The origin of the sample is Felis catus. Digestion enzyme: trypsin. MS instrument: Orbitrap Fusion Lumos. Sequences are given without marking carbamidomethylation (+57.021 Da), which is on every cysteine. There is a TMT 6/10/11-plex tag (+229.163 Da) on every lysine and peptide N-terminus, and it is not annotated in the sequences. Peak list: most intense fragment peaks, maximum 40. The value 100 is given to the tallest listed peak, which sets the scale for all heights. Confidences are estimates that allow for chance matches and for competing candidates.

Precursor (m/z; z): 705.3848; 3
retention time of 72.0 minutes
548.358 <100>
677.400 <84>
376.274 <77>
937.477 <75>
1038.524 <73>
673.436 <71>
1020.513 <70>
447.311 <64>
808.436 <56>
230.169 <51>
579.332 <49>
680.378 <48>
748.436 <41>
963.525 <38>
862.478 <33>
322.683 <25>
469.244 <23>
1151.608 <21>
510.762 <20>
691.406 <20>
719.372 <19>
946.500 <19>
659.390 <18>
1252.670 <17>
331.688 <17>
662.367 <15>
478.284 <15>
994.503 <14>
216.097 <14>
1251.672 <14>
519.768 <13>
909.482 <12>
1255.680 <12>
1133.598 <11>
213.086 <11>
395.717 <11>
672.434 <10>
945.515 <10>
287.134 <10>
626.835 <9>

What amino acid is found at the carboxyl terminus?
Lysine, symbol K.

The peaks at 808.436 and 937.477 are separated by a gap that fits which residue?
Measured gap 129.041 versus residue mass 129.043: a match to glutamate (E).

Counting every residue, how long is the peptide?
Length: 15 residues.

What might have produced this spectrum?
TFTTQETITNAETAK
Confidence in the match: almost certain
Could also be: nothing close

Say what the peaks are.
216.097: int TN, 230.169: whole tag, 287.134: int TNA, 376.274: y1, 447.311: y2, 478.284: b2, 548.358: y3, 579.332: b3, 659.390: y4-H2O, 662.367: b4-H2O, 677.400: y4, 680.378: b4, 748.436: y5, 808.436: b5, 862.478: y6, 909.482: a6, 937.477: b6, 945.515: y7-H2O, 946.500: y7-NH3, 963.525: y7, 1020.513: b7-H2O, 1038.524: b7, 1133.598: b8-H2O, 1151.608: b8